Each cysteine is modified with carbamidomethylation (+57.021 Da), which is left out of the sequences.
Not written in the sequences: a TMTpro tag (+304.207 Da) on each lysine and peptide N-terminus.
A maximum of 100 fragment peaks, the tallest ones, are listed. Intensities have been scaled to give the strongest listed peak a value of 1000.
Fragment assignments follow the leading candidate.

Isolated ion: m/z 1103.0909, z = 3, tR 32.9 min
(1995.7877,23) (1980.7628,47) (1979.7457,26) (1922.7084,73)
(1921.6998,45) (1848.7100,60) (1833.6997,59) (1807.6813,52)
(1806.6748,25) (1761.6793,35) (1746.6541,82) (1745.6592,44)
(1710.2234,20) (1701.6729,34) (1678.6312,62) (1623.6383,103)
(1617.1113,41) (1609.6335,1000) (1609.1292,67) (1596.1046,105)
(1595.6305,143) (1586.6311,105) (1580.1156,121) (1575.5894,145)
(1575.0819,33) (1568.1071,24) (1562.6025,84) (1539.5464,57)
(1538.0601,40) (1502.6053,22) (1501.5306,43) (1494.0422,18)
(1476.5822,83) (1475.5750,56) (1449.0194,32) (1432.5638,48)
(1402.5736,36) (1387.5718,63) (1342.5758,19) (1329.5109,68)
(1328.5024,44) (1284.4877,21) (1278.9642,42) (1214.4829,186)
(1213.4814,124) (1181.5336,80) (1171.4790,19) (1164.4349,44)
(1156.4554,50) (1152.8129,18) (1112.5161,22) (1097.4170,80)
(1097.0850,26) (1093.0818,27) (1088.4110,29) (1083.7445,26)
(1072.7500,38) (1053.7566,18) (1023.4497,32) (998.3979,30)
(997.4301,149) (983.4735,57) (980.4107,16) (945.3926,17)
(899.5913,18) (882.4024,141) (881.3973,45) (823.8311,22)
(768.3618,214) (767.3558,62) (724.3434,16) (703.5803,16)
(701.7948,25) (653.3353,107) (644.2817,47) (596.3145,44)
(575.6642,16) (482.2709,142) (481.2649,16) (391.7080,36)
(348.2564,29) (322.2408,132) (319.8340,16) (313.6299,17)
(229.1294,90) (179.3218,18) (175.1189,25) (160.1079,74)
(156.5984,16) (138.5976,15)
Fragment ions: 768.3618 [c4] | 1214.4829 [c8] | 997.4301 [c6] | 1575.5894 [c24²⁺] | 482.2709 [c1] | 882.4024 [c5] | 1213.4814 [c8-H] | 653.3353 [c3] | 1562.6025 [c11-H] | 1476.5822 [c10] | 1746.6541 [z14+i] | 1097.4170 [precursor-NH3³⁺] | 1922.7084 [c14] | 1329.5109 [c9] | 1387.5718 [z11+H] | 1678.6312 [c12] | 767.3558 [c4-H] | 1848.7100 [y15] | 1833.6997 [z15+H] | 983.4735 [z8+H] | 1475.5750 [c10-H] | 1807.6813 [c13] | 1156.4554 [c7-H] | 1980.7628 [z16+H] | 644.2817 [y10²⁺] | 881.3973 [c5-H] | 1921.6998 [c14-H] | 1164.4349 [y19²⁺] | 596.3145 [c2] | 1328.5024 [c9-H] | 1745.6592 [z14] | 1278.9642 [y21²⁺] | 1402.5736 [y11] | 391.7080 [y6²⁺] | 1761.6793 [y14] | 998.3979 [y16²⁺] | 1097.0850 [precursor-H2O³⁺] | 1979.7457 [z16] | 701.7948 [y11²⁺] | 175.1189 [y1] | 1806.6748 [c13-H] | 1995.7877 [y16] | 823.8311 [y13²⁺] | 1112.5161 [z9+H] | 1502.6053 [z12+H] | 980.4107 [b6]
Best match: CNGDNDCGDFSDEDDCESEPRPPCR
P(correct): 99%
PTMs: only the fixed ones | Molecular formula: C121[13C]7H192N38[15N]2O55S4 | Intensity explained: 51% | Cleavages seen: 16 of 24 | Species: Homo sapiens | Residues the ladder does not order: C7-G8, C16-E19, P20-C24

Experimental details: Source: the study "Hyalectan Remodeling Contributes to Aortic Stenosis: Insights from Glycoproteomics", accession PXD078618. Derived from Homo sapiens. Enzymatic digestion was performed using trypsin. For these measurements the instrument was Orbitrap Ascend and fragmentation was done by EThcD.